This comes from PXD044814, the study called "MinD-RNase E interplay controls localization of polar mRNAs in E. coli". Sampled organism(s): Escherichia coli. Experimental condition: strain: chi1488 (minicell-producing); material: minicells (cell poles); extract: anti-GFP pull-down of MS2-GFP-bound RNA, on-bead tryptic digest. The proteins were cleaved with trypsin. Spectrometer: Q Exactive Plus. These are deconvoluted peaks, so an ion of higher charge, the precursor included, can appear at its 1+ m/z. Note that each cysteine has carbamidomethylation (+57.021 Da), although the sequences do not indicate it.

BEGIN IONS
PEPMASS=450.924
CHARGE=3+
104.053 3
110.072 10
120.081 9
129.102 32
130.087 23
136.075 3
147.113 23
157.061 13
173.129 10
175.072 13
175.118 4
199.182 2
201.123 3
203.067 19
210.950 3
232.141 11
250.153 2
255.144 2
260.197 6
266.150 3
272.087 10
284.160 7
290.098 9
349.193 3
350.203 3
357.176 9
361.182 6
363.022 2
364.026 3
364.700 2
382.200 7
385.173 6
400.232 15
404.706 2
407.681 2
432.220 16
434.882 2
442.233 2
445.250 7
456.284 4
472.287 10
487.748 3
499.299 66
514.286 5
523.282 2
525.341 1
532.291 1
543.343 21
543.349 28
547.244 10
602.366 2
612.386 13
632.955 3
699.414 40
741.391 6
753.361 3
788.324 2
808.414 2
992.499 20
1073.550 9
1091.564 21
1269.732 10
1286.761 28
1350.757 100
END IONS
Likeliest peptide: M[Oxidation]KRTFQPSVLK (high, 99%)
Modified residues: oxidation on M1
Formula: C60H103N17O16S
Intensity explained: 42%
Protein match: Large ribosomal subunit protein bL34 (rpmH, P0A7P7)
Position in protein: 1-11
Taxon: Escherichia coli
Measured neutral mass: 1349.750 Da
Fragment assignments: 147.113 is y1 | 260.197 is y2 | 543.349 is y5 | 602.366 is y10²⁺ | 808.414 is b6 | 404.706 is b6²⁺ | 992.499 is b8 | 1091.564 is b9 | 129.102 is y1-H2O | 130.087 is y1-NH3 | 525.341 is y5-H2O | 487.748 is b8-H2O²⁺ | 1073.550 is b9-H2O | 445.250 is precursor-NH3³⁺ | 1350.757 is precursor | 266.150 is internal PSV-H2O | 284.160 is internal PSV | 104.053 is imm. M | 120.081 is imm. F